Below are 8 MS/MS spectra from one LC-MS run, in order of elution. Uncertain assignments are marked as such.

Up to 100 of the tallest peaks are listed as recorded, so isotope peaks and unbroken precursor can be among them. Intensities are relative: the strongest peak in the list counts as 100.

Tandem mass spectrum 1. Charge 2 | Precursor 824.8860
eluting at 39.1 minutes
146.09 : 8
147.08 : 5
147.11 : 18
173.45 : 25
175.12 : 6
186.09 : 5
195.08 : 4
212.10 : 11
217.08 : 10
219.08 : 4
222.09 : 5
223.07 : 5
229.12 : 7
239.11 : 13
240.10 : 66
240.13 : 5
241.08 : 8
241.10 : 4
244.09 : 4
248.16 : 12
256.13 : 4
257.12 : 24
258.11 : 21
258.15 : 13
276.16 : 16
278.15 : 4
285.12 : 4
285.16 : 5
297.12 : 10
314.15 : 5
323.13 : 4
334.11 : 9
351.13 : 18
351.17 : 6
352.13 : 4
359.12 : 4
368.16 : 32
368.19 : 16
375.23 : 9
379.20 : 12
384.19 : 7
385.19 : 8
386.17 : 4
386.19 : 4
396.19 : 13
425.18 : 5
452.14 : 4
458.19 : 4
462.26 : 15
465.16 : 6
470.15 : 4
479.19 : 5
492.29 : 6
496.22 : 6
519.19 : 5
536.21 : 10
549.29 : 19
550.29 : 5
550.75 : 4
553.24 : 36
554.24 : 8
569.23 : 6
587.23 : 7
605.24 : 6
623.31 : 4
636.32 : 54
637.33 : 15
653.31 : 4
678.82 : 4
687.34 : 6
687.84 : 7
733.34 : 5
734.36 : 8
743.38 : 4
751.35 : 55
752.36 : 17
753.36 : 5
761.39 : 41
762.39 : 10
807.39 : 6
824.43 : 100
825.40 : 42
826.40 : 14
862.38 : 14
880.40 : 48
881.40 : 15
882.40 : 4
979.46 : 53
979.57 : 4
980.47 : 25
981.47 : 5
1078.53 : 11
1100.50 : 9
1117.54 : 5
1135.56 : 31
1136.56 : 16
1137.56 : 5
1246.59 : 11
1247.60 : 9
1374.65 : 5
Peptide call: EQQQGVVEN[+0.9840]SSSVEK
Match confidence: very strong, 99%
Precursor error: -0.8 ppm
Bond coverage: 13 of 14
Protein: Caldesmon (CDM) (HMPREF0397_1463, D5RE28)
Species: Fusobacterium nucleatum
Neutral mass: 1647.757 Da
Peak assignments: y1 = 147.11, internal-QG = 186.09, internal-VE = 229.12, b2-H2O = 240.10, b2-NH3 = 241.08, b2-H2O isotope = 241.10, internal-QQ = 257.12, b2 = 258.11, y2-H2O = 258.15, y2 = 276.16, internal-QGV = 285.16, internal-QQG = 314.15, b3-H2O = 368.16, y3 = 375.23, internal-QQQ = 385.19, b3 = 386.17, internal-QQQ isotope = 386.19, y4 = 462.26, b4-H2O = 496.22, y5 = 549.29, y5 isotope = 550.29, b5-H2O = 553.24, b5-H2O isotope = 554.24, y12-H2O 2+ = 623.31, y6 = 636.32, y6 isotope = 637.33, y13-H2O 2+ = 687.34, y13-H2O 2+ isotope = 687.84, y7-H2O = 733.34, y7 = 751.35, y7 isotope = 752.36, y7 2nd isotope = 753.36, y8-H2O = 862.38, y8 = 880.40, y8 isotope = 881.40, y8 2nd isotope = 882.40, y9 = 979.46, y9 isotope = 980.47, y9 2nd isotope = 981.47, y10 = 1078.53, b10 = 1100.50, y11-H2O = 1117.54, y11 = 1135.56, y11 isotope = 1136.56, y11 2nd isotope = 1137.56, y12-NH3 = 1246.59, y12-NH3 isotope = 1247.60, y13-NH3 = 1374.65

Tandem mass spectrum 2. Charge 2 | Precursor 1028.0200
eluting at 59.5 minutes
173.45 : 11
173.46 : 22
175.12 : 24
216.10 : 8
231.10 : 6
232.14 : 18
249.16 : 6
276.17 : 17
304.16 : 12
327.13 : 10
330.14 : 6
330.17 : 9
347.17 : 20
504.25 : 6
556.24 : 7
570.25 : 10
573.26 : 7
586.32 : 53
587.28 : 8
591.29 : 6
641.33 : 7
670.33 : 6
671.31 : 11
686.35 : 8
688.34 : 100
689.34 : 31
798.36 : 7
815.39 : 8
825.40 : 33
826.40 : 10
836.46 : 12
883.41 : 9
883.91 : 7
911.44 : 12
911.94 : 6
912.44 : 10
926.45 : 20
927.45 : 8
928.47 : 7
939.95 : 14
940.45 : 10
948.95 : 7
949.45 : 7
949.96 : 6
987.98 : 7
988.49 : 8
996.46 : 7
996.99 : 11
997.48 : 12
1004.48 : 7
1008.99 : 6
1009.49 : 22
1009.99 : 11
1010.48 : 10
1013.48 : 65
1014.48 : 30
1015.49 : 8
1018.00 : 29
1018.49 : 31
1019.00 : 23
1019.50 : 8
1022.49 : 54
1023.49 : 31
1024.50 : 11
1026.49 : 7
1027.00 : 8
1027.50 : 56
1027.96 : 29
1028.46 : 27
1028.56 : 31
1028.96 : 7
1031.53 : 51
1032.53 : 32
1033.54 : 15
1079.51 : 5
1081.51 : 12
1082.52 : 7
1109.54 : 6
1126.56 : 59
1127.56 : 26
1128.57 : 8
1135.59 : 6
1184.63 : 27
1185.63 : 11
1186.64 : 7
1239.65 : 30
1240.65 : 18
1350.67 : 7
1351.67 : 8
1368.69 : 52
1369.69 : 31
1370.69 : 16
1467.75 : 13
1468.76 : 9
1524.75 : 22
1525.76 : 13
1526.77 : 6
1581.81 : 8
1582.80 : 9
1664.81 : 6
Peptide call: LSGSQNVEILSTHPSSQNR picked at isotope +1
Match confidence: very strong, 99%
Bond coverage: 12 of 18
Protein: Peptidase, M48 family (HMPREF0397_1925, D5RFE0)
Species: Fusobacterium nucleatum
Neutral mass: 2054.025 Da (M+1 peak)
Peak assignments: y1 = 175.12, internal-SQ = 216.10, internal-SQN = 330.14, y4 = 504.25, b6-NH3 = 570.25, b6 = 587.28, y5 = 591.29, y6-H2O = 670.33, y6-NH3 = 671.31, b7 = 686.35, y6 = 688.34, y6 isotope = 689.34, b8-NH3 = 798.36, b8 = 815.39, y7 = 825.40, y7 isotope = 826.40, b9-NH3 = 911.44, b9-NH3 isotope = 912.44, y8 = 926.45, y8 isotope = 927.45, b9 = 928.47, y9-NH3 = 996.46, y9 = 1013.48, y9 isotope = 1014.48, y9 2nd isotope = 1015.49, y10-NH3 = 1109.54, y10 = 1126.56, y10 isotope = 1127.56, y10 2nd isotope = 1128.57, y11 = 1239.65, y11 isotope = 1240.65, y12-H2O = 1350.67, y12-NH3 = 1351.67, y12 = 1368.69, y12 isotope = 1369.69, y12 2nd isotope = 1370.69, y13 = 1467.75, y13 isotope = 1468.76, y14 = 1581.81, y14 isotope = 1582.80

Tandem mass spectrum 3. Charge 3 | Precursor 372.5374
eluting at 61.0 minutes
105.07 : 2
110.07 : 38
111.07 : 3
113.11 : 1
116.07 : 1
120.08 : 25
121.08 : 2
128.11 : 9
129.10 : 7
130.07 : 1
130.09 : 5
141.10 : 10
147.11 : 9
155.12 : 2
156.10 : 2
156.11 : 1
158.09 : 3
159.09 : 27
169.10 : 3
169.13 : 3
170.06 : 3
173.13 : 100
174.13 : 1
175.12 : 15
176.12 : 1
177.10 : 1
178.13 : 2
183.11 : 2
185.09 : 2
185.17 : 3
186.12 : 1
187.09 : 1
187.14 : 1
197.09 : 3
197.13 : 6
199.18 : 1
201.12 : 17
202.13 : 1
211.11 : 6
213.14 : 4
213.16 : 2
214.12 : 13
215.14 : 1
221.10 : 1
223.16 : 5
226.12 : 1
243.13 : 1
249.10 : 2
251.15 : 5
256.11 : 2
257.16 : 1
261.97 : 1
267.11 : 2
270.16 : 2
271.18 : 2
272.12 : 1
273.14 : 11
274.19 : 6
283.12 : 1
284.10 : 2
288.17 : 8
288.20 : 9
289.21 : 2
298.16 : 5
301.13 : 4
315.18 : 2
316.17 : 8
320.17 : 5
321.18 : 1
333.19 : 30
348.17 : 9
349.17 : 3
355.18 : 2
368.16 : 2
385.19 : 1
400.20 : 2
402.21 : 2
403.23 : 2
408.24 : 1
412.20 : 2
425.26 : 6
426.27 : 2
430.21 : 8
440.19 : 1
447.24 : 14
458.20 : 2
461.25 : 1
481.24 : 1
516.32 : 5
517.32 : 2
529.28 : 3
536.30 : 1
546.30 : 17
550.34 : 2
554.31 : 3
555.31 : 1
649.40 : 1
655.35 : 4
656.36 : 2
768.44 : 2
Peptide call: IN[-17.0265]HLTEHLR
Match confidence: moderate, 70%
Neutral mass: 1114.590 Da
Peak assignments: H immonium = 110.07, H immonium isotope = 111.07, y1-NH3 = 158.09, y1 = 175.12, y1 isotope = 176.12, a2 = 183.11, b2 = 211.11, y3 2+ = 213.14, y2-NH3 = 271.18, y2 = 288.20, y2 isotope = 289.21, a3 = 320.17, a3 isotope = 321.18, b3 = 348.17, b3 isotope = 349.17, internal-TEH = 368.16, y3-NH3 = 408.24, y3 = 425.26, y3 isotope = 426.27, b4 = 461.25, internal-HLTE = 481.24, y4-H2O = 536.30, y4 = 554.31, y4 isotope = 555.31, y5 = 655.35, y5 isotope = 656.36, y6 = 768.44

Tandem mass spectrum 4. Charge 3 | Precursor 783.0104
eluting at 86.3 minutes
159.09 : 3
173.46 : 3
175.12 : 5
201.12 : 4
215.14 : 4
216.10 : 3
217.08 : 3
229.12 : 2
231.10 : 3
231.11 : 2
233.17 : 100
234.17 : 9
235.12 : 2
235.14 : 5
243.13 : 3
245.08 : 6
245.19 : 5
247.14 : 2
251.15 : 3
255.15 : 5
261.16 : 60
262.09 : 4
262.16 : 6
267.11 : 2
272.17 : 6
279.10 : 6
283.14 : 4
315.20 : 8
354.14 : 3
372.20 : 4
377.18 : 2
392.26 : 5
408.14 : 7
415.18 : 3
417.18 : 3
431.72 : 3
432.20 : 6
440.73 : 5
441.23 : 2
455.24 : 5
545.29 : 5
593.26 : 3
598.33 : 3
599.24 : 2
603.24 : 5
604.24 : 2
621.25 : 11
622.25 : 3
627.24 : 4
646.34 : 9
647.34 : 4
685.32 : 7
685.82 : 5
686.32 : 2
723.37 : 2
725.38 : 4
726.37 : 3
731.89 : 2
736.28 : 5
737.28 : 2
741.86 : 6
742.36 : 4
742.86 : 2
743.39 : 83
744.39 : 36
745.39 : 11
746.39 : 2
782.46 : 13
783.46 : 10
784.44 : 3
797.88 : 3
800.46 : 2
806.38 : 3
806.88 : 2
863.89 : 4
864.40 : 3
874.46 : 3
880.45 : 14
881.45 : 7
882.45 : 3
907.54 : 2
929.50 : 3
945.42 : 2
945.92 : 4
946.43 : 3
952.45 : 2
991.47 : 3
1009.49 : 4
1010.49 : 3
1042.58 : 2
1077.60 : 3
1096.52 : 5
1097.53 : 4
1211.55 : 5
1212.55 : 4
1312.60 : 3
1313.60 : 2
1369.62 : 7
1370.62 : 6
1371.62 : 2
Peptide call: C[+39.9949]WKYDELGTDSEHPTLC[+57.0215]PR
Match confidence: moderate, 75%
Neutral mass: 2346.009 Da
Peak assignments: W immonium = 159.09, y1 = 175.12, internal-TL = 215.14, internal-TD = 217.08, internal-HP = 235.12, internal-EL = 243.13, internal-DE = 245.08, y2-NH3 = 255.15, internal-EH = 267.11, y2 = 272.17, internal-YD = 279.10, internal-SEH = 354.14, y6 2+ = 372.20, internal-YDE = 408.14, y3-NH3 = 415.18, y7-H2O 2+ = 431.72, y3 = 432.20, y7 2+ = 440.73, y7 2+ isotope = 441.23, y4 = 545.29, a4 = 593.26, b4-H2O = 603.24, b4-H2O isotope = 604.24, b4 = 621.25, b4 isotope = 622.25, y5 = 646.34, y5 isotope = 647.34, y12 2+ = 685.32, y12 2+ isotope = 685.82, y12 2+ 2nd isotope = 686.32, y6-H2O = 725.38, y6-NH3 = 726.37, b5 = 736.28, b5 isotope = 737.28, y13 2+ = 741.86, y13 2+ isotope = 742.36, y13 2+ 2nd isotope = 742.86, y6 = 743.39, y6 isotope = 744.39, y6 2nd isotope = 745.39, y6 3rd isotope = 746.39, y14 2+ = 806.38, y14 2+ isotope = 806.88, y15 2+ = 863.89, y15 2+ isotope = 864.40, y7 = 880.45, y7 isotope = 881.45, y7 2nd isotope = 882.45, y16 2+ = 945.42, y16 2+ isotope = 945.92, y16 2+ 2nd isotope = 946.43, y8 = 1009.49, y8 isotope = 1010.49, y9 = 1096.52, y9 isotope = 1097.53, y10 = 1211.55, y10 isotope = 1212.55, y11 = 1312.60, y11 isotope = 1313.60, y12 = 1369.62, y12 isotope = 1370.62, y12 2nd isotope = 1371.62

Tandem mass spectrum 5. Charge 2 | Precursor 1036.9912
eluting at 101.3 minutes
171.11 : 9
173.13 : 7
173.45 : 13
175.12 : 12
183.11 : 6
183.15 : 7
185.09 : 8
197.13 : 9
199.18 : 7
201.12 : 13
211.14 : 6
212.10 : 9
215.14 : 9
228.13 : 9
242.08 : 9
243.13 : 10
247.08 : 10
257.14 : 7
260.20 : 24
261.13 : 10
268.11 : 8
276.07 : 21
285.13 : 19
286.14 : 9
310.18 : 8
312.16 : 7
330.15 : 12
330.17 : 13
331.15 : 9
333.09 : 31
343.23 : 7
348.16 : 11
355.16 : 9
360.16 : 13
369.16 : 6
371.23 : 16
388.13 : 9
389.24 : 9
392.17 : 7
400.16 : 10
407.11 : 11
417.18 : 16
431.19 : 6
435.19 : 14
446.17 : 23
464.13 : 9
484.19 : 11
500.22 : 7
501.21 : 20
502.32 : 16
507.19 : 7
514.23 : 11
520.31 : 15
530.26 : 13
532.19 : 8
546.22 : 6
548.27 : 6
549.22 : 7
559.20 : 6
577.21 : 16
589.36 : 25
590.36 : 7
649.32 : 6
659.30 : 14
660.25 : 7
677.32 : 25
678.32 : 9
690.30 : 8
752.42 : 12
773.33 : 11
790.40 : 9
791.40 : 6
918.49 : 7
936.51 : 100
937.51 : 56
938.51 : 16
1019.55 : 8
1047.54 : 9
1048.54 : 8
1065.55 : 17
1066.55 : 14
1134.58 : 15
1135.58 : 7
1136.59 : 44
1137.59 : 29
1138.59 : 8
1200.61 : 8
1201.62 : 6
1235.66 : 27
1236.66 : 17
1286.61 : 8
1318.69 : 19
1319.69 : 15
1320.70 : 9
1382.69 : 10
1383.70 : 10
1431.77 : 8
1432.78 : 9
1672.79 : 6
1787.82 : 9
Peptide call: LGC[+57.0215]DMLM[+15.9949]VAEPSYSLELK picked at isotope +1
Match confidence: very strong, 99%
Bond coverage: 13 of 17
Protein: ABC transporter, solute-binding protein (HMPREF0397_0121, D5RA86)
Species: Fusobacterium nucleatum
Neutral mass: 2071.968 Da (M+1 peak)
Peak assignments: b2 = 171.11, y2 = 260.20, internal-SLE-H2O = 312.16, internal-PSY-H2O = 330.15, internal-SLE = 330.17, internal-GC[+57.0215]D = 333.09, internal-PSY = 348.16, internal-DML = 360.16, y3-H2O = 371.23, y3 = 389.24, internal-MLM[+15.9949] = 392.17, internal-C[+57.0215]DM = 407.11, internal-PSYS = 435.19, b4 = 446.17, internal-GC[+57.0215]DM = 464.13, y4 = 502.32, internal-DMLM[+15.9949] = 507.19, internal-PSYSL = 548.27, a5 = 549.22, b5-H2O = 559.20, b5 = 577.21, y5 = 589.36, y5 isotope = 590.36, internal-PSYSLE = 677.32, internal-PSYSLE isotope = 678.32, b6 = 690.30, y6 = 752.42, b7-CH4SO = 773.33, y8-H2O = 918.49, y8 = 936.51, y8 isotope = 937.51, y8 2nd isotope = 938.51, y9-H2O = 1047.54, y9-H2O isotope = 1048.54, y9 = 1065.55, y9 isotope = 1066.55, y10 = 1136.59, y10 isotope = 1137.59, y10 2nd isotope = 1138.59, y11 = 1235.66, y11 isotope = 1236.66, y12-CH4SO = 1318.69, y12-CH4SO isotope = 1319.69, y12-CH4SO 2nd isotope = 1320.70, y12 = 1382.69, y12 isotope = 1383.70, y13-CH4SO = 1431.77, y13-CH4SO isotope = 1432.78

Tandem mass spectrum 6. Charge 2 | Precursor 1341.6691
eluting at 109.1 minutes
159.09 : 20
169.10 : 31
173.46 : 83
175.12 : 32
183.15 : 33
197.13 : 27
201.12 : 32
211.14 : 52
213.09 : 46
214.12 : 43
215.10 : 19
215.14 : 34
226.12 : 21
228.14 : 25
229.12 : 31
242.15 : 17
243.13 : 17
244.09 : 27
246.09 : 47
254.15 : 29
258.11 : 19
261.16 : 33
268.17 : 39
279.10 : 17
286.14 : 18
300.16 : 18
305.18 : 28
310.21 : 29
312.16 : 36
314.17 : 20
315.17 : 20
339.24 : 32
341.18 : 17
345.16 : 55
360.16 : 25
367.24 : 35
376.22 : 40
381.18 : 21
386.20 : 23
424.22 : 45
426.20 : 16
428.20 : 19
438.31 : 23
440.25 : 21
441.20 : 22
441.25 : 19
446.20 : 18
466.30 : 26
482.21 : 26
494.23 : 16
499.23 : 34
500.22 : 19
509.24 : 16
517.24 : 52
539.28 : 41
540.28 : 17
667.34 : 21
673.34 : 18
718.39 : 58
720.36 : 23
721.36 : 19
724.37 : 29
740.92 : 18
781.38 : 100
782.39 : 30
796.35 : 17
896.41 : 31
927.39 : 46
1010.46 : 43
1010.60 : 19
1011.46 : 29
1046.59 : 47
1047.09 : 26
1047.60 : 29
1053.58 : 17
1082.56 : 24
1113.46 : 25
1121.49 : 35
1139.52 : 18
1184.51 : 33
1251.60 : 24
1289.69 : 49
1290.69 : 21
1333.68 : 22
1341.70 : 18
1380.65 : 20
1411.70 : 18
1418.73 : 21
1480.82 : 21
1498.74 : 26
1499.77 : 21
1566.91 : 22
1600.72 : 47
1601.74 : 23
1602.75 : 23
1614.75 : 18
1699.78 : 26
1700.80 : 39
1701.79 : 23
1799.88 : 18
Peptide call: ATVNMVGPLVVGYEIQNDGGGAYAGTK picked at isotope +1
Match confidence: very strong, 99%
Bond coverage: 15 of 26
Protein: Autotransporter domain-containing protein (HMPREF0397_1624, D5REI9)
Species: Fusobacterium nucleatum
Neutral mass: 2681.324 Da (M+1 peak)
Peak assignments: b3-H2O = 254.15, internal-GPL = 268.17, y3 = 305.18, internal-PLV = 310.21, internal-TVN = 315.17, internal-VNM = 345.16, internal-VGPL = 367.24, y4 = 376.22, b4 = 386.20, internal-TVNM = 446.20, internal-PLVVG = 466.30, b5-H2O = 499.23, b5-NH3 = 500.22, b5 = 517.24, y5 = 539.28, y7 = 667.34, b7 = 673.34, y8 = 724.37, y9 = 781.38, y9 isotope = 782.39, y10 = 896.41, y11 = 1010.46, y11 isotope = 1011.46, y12-NH3 = 1121.49, y13 = 1251.60, y14 = 1380.65, y16 = 1600.72, y17 = 1699.78, y17 isotope = 1700.80, y17 2nd isotope = 1701.79

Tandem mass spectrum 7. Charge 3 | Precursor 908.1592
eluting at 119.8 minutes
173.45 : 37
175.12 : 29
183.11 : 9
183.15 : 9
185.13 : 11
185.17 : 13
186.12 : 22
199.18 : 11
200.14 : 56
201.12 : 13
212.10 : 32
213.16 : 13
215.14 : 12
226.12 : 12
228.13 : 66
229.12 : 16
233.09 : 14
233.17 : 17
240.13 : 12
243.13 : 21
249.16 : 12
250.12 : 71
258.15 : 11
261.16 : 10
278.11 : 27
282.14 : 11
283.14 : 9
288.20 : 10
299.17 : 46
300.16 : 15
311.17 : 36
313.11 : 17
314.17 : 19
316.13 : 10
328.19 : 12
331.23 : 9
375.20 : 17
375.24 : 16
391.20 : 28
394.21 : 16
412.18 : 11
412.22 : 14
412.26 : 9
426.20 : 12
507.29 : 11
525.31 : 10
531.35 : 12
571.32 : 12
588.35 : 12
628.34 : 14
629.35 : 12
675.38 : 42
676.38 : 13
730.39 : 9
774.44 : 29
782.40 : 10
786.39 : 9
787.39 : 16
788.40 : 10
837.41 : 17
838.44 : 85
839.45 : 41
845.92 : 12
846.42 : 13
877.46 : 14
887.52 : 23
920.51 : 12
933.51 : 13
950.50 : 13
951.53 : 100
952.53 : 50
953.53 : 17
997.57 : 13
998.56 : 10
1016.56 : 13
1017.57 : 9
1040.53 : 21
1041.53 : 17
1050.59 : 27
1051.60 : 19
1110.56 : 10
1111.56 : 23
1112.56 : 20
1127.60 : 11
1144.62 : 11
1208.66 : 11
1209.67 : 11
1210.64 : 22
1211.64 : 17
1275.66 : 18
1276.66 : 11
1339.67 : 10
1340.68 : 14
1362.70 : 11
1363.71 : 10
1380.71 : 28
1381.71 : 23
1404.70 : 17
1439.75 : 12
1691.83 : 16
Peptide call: IFPNVTIGEGSIIGDGTVIYSNVSIR picked at isotope +1
Match confidence: very strong, 99%
Bond coverage: 12 of 25
Protein: UDP-3-O-acylglucosamine N-acyltransferase (lpxD, Q8R6D9)
Species: Fusobacterium nucleatum
Neutral mass: 2721.456 Da (M+1 peak)
Peak assignments: y1 = 175.12, a2 = 233.17, internal-GSI-H2O = 240.13, internal-GSI = 258.15, b2 = 261.16, internal-IGE-H2O = 282.14, y2 = 288.20, internal-IGE = 300.16, internal-PNV = 311.17, y3 = 375.24, internal-PNVT = 412.22, internal-PNVTI = 525.31, b5 = 571.32, y5 = 588.35, y6 = 675.38, y6 isotope = 676.38, y7 = 838.44, y7 isotope = 839.45, y8-H2O = 933.51, y8 = 951.53, y8 isotope = 952.53, y8 2nd isotope = 953.53, y9 = 1050.59, y9 isotope = 1051.60, y11 = 1208.66, y11 isotope = 1209.67, b12-H2O = 1210.64, b12-H2O isotope = 1211.64, y13-H2O = 1362.70, y13-H2O isotope = 1363.71, y13 = 1380.71, y13 isotope = 1381.71

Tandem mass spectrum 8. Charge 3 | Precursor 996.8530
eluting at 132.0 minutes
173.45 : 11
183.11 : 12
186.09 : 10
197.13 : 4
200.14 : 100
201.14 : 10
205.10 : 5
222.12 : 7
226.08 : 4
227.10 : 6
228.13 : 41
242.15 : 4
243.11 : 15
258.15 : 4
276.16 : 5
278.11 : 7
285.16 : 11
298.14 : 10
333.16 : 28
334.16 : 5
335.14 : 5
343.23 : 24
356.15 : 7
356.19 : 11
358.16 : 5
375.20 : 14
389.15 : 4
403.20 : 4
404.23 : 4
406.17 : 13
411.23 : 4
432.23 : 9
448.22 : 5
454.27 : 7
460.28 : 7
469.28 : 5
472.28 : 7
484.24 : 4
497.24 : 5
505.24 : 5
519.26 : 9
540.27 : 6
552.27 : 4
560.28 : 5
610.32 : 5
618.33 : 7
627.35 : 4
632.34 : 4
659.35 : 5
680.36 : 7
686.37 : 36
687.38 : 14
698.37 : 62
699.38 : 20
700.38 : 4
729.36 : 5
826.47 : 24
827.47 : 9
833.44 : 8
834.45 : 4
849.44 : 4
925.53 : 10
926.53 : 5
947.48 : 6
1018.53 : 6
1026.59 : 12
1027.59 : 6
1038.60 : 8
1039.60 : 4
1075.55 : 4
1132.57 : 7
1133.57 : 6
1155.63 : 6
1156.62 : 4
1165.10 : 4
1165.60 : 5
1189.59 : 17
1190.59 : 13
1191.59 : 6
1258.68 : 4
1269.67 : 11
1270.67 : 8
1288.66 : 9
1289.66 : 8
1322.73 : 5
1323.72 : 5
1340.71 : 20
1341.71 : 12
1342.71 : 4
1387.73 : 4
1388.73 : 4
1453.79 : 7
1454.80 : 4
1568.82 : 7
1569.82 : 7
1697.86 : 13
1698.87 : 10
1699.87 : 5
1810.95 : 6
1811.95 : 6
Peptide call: NIFGQVYNQLIEDIANETVKPEEPVK picked at isotope +1
Match confidence: very strong, 99%
Bond coverage: 18 of 25
Protein: peptidylprolyl isomerase (HMPREF0397_1431, D5RDZ6)
Species: Fusobacterium nucleatum
Neutral mass: 2987.537 Da (M+1 peak)
Peak assignments: internal-GQ = 186.09, internal-PV = 197.13, a2 = 200.14, a2 isotope = 201.14, internal-FG = 205.10, internal-PE = 227.10, b2 = 228.13, internal-QL = 242.15, internal-NQ = 243.11, internal-YN = 278.11, internal-GQV = 285.16, internal-FGQ = 333.16, internal-FGQ isotope = 334.16, y3 = 343.23, internal-PEE = 356.15, internal-NQL = 356.19, internal-IED = 358.16, b3 = 375.20, a4 = 404.23, internal-YNQ = 406.17, b4 = 432.23, internal-GQVY = 448.22, y4-H2O = 454.27, internal-NQLI = 469.28, y4 = 472.28, internal-KPEE = 484.24, internal-QVYN = 505.24, internal-YNQL = 519.26, internal-PEEPV = 552.27, b5 = 560.28, b6 = 659.35, y6-H2O = 680.36, y6 = 698.37, y6 isotope = 699.38, y6 2nd isotope = 700.38, y7 = 826.47, y7 isotope = 827.47, y15 2+ = 849.44, y8 = 925.53, y8 isotope = 926.53, y9 = 1026.59, y9 isotope = 1027.59, y10 = 1155.63, y10 isotope = 1156.62, y20 2+ = 1165.10, y20 2+ isotope = 1165.60, y11 = 1269.67, y11 isotope = 1270.67, y12 = 1340.71, y12 isotope = 1341.71, y12 2nd isotope = 1342.71, y13 = 1453.79, y13 isotope = 1454.80, y14 = 1568.82, y14 isotope = 1569.82, y15 = 1697.86, y15 isotope = 1698.87, y15 2nd isotope = 1699.87, y16 = 1810.95, y16 isotope = 1811.95

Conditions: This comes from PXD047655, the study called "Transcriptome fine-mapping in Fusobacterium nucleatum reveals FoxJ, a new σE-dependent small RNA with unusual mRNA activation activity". The sample was taken from Fusobacterium nucleatum subsp. nucleatum ATCC 23726. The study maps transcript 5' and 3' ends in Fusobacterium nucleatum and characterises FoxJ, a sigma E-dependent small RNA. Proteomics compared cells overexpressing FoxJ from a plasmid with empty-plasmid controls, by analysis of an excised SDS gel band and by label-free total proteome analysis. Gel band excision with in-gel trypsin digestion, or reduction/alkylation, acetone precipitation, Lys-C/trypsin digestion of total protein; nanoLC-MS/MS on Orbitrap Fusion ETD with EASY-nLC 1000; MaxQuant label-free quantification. The proteins had been digested by trypsin. The peptide ions were fragmented by HCD; the mass spectrometer was Orbitrap Fusion.